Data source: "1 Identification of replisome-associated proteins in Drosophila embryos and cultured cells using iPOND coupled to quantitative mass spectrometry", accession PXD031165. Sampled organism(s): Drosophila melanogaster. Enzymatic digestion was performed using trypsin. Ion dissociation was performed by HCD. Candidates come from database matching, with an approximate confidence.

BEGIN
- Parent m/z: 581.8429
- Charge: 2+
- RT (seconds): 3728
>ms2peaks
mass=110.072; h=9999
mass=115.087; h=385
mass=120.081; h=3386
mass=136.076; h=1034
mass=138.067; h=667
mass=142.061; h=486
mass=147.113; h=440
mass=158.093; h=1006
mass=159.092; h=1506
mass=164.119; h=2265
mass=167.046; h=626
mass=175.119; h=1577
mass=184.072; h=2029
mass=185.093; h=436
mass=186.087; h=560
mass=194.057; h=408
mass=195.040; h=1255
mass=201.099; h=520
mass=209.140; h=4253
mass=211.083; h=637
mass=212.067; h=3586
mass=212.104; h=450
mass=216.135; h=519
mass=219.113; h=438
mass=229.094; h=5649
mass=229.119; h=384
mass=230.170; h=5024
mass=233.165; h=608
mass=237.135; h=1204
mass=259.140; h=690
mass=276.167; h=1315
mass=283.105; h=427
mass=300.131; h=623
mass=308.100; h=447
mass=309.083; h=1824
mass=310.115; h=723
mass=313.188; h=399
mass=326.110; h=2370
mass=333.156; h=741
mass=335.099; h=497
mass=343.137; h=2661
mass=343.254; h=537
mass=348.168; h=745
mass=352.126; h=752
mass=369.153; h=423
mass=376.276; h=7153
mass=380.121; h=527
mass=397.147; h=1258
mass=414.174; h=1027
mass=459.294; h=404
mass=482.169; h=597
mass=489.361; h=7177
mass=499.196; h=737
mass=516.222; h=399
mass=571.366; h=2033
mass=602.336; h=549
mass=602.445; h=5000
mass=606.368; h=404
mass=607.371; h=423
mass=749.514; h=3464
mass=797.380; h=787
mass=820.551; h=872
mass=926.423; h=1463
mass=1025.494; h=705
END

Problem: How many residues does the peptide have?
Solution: Residue count: 8.

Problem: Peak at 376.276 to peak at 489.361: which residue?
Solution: gap=113.085; residue=leucine or isoleucine (L/I); residue mass=113.084

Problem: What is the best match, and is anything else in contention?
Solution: NNNAFLLK(+229.16)
Estimated confidence: 0.99

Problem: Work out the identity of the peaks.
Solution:
mz,ion
120.081,immonium F
158.093,int(NA-CO)
186.087,int(NA)
201.099,a2
211.083,b2-H2O
212.067,b2-NH3
219.113,int(AF)
229.094,b2
230.170,tag ion
300.131,int(NNA)
326.110,b3-NH3
333.156,int(NAF)
343.137,b3
376.276,y1
397.147,b4-NH3
414.174,b4
489.361,y2
602.445,y3
749.514,y4
820.551,y5

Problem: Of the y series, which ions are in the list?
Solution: y1, y2, y3, y4 and y5.

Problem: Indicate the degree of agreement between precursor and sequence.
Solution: The computed m/z is 581.8427; the error is therefore +0.3 ppm.

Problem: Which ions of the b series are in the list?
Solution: b2, b3 and b4.

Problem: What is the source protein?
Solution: Large ribosomal subunit protein eL28 (RpL28, Q9VZS5), residues 14 to 21; the same sequence is also encoded elsewhere (other genes: 1).